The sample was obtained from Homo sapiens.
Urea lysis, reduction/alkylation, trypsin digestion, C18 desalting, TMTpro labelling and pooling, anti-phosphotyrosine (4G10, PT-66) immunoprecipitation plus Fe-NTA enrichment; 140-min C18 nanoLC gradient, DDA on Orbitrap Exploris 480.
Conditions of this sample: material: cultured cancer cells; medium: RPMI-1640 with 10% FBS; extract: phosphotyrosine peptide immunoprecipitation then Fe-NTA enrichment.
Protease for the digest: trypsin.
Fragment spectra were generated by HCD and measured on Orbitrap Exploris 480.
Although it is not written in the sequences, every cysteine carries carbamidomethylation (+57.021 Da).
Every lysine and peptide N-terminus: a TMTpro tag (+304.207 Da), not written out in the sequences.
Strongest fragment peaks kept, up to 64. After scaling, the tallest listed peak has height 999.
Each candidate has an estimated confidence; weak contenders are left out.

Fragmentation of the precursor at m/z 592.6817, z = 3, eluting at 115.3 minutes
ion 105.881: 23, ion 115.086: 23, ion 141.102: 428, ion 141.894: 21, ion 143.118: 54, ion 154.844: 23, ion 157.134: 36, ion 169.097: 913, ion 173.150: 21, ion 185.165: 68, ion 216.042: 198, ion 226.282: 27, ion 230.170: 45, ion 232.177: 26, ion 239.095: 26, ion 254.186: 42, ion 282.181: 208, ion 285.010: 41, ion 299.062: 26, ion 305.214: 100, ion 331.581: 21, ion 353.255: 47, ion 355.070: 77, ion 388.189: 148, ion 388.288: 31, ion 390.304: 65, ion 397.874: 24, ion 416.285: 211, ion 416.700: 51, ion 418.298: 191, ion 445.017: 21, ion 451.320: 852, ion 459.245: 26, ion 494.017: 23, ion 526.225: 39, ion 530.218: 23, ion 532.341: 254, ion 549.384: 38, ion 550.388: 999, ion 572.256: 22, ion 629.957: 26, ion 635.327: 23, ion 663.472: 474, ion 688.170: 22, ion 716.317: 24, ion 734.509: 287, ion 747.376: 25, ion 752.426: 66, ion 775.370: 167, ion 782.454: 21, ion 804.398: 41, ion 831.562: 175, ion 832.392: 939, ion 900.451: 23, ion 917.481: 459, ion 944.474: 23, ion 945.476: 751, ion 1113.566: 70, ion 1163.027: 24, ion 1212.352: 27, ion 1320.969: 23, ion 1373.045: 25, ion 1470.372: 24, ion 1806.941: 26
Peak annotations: 451.32: y1 +K, 550.39: y2 +V, 663.47: y3 +I, 734.51: y4 +A, 831.56: y5 +P, 416.29: y5++, 418.30: b1 +L, 532.34: b2 +N, 775.37: b3 +Y[Phospho], 832.39: b4 +G, 945.48: b5 +I, 1113.57: b7 +PA, 390.30: a1, 747.38: a3, 804.40: a4, 917.48: a5, 141.10: internal PA-CO, 169.10: internal PA, 282.18: internal IPA, 216.04: immonium Y(ph), 305.21: whole tag
Possible sequences:
1. LNY[Phospho]GIPAIVK (confident)
Modifications: phosphorylation on Y3
Monoisotopic mass: 1775.0244 Da
Cleavages seen: 9 of 9